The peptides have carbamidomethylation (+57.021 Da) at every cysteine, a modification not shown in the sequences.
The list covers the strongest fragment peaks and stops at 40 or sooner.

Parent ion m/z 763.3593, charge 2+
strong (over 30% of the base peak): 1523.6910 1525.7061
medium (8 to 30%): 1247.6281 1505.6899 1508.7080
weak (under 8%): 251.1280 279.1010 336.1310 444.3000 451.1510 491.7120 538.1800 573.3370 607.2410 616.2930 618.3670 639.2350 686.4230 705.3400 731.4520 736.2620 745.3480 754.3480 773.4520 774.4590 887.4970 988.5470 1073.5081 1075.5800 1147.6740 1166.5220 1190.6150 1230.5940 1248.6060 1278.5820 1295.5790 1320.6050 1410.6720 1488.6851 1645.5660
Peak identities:
b2 279.10
y4 444.30
b4 451.15
b5 538.18
y5 573.34
b6 639.24
y6 686.42
precursor-H2O(2+) 754.35
y7 773.45
y8 887.50
y9 988.55
y10 1075.58
y11 1190.62
y12-NH3 1230.59
y12 1247.63
y13 1410.67
Interpretation: DYGDSTNSLEAVVR 99%
Formula: C63H100N18O26
Calculated monoisotopic mass: 1524.7056 Da
Cleavages seen: 10 of 13
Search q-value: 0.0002
Residues the ladder does not order: A11-R14

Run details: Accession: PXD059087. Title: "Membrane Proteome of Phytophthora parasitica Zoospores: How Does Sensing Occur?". Sample species: Phytophthora nicotianae. Recorded for this sample: material: zoospore flagella membrane fraction; time: zoospore stage; medium: V8 liquid medium, then 2% water agar for 7 days, zoospores released in water; extract: membrane-enriched (Mem-PER), SDS-PAGE gel band in-gel tryptic digest. The sample was digested using trypsin. Instrument: timsTOF Pro.